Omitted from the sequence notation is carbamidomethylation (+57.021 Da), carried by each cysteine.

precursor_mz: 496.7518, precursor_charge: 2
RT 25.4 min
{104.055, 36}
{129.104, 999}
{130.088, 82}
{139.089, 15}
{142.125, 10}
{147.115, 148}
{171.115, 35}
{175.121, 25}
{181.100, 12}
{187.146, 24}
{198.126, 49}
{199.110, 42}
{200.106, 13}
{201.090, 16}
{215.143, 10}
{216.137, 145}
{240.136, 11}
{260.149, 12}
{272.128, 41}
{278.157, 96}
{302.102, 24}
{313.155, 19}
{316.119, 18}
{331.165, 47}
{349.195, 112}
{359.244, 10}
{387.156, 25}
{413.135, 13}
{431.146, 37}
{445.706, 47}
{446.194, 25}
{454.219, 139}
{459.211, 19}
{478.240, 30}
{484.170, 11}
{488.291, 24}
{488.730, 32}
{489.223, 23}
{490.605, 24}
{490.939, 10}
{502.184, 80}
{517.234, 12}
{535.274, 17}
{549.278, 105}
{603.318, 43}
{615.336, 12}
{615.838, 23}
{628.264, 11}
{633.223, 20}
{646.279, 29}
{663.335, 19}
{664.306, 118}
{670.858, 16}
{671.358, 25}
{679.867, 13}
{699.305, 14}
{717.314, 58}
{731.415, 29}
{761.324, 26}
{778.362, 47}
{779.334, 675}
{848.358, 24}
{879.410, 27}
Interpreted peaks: {"175.12": "y_1 +R", "535.27": "y_4 +TMQ", "663.34": "y_5 +Q", "778.36": "y_6 +D", "879.41": "y_7 +T", "215.14": "b_2 +LT", "187.15": "a_2", "104.06": "M immonium"}
Top candidate: LTDQTMQR (confidence 90%)
Molecular formula: C39H69N13O15S | Monoisotopic mass: 991.4757 Da | Mass error: +13.5 ppm | Cleavages seen: 5 of 7 | From protein: ArsR family transcriptional regulator (CKN69_00405, A0A5F0N5Z0) | Protein positions: 8-15 | Taxon: Carnobacterium divergens | Precursor neutral mass: 991.489 Da | Residues whose order the peaks leave open: T5-Q7
Probable second peptide in the scan: KQAQEAVKDEAIR, charge 3, m/z 495.95; its peaks: y_3 359.24, y_4 488.29, y_5 603.32, y_6 731.42

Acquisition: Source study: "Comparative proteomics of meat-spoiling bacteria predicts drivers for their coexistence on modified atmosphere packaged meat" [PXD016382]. Experimental condition: material: bacterial cells; medium: meat simulation medium; time: exponential growth phase. The enzyme used for digestion was trypsin. How were the spectra acquired? On Q Exactive HF-X, using HCD.